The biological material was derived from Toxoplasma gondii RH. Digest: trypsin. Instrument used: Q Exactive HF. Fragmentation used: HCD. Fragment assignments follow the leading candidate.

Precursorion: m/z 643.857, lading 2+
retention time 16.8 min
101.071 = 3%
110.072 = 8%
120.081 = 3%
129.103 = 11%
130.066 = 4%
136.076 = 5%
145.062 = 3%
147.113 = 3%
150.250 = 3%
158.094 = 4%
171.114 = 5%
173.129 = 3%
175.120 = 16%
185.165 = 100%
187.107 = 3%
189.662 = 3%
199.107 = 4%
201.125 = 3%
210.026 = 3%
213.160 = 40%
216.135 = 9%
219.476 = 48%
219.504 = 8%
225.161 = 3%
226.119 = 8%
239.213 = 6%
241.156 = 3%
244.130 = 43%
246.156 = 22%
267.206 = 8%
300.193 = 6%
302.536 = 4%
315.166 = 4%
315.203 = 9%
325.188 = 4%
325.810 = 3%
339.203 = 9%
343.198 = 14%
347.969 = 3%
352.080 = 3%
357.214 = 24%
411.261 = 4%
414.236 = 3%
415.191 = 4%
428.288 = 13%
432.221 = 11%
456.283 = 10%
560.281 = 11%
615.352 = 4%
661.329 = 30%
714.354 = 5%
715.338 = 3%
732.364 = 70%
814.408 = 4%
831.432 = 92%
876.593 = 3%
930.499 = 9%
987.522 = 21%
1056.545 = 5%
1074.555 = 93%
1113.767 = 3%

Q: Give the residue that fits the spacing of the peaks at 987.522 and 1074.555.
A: For a gap of 87.033, the match is serine (S), with residue mass 87.032.

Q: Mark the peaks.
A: 175.120 -> y1+, 246.156 -> y2+, 432.221 -> y4+, 560.281 -> y5+, 661.329 -> y6+, 732.364 -> y7+, 831.432 -> y8+, 930.499 -> y9+, 987.522 -> y10+, 1074.555 -> y11+, 213.160 -> b2+, 300.193 -> b3+, 357.214 -> b4+, 456.283 -> b5+, 158.094 -> y1-NH3+, 415.191 -> y4-NH3+, 714.354 -> y7-H2O+, 715.338 -> y7-NH3+, 814.408 -> y8-NH3+, 1056.545 -> y11-H2O+, 339.203 -> b4-H2O+, 185.165 -> a2+, 428.288 -> a5+, 145.062 -> int. SG, 171.114 -> int. VA, 187.107 -> int. VS, 226.119 -> int. VSG-H2O, 244.130 -> int. VSG, 343.198 -> int. VSGV, 101.071 -> imm Q

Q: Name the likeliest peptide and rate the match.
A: LVSGVVATQGEAR
ID confidence: almost certain

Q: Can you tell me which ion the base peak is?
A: Peak at m/z 185.165, assigned a2+: the first 2 residues (LV), charge 1+, minus CO.

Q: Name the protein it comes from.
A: Alveolin domain containing intermediate filament IMC4 (BN1205_024040, A0A0F7UX90), residues 30 to 42.

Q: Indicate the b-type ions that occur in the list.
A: b2, b3, b4 and b5.

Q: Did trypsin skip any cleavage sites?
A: No site was missed.